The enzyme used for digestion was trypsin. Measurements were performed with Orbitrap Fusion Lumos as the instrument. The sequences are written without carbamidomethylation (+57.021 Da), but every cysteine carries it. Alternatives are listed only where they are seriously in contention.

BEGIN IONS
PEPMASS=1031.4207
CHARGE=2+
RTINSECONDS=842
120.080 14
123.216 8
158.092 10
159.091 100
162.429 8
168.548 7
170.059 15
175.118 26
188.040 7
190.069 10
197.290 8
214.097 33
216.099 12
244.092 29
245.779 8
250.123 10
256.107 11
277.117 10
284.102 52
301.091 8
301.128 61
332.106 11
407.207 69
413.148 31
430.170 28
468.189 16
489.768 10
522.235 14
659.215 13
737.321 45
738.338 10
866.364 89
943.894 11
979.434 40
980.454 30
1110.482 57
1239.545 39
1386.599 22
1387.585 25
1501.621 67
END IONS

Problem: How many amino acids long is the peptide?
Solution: Residues: 16.

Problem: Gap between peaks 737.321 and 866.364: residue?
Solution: The separation is 129.043, consistent with glutamate (E) at residue mass 129.043.

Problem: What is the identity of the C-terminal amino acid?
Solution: Arginine, symbol R.

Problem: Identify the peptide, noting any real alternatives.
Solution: WNEMDFEMIETNDTMR (confidence 0.99)

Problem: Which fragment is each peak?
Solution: imm. F (120.080), y1-NH3 (158.092), imm. W (159.091), y1 (175.118), int TN (216.099), int NE (244.092), int FE (277.117), b2-NH3 (284.102), b2 (301.128), y3 (407.207), b3-NH3 (413.148), b3 (430.170), y4 (522.235), b5-NH3 (659.215), y6 (737.321), y7 (866.364), y9 (1110.482), y11 (1386.599), y12 (1501.621)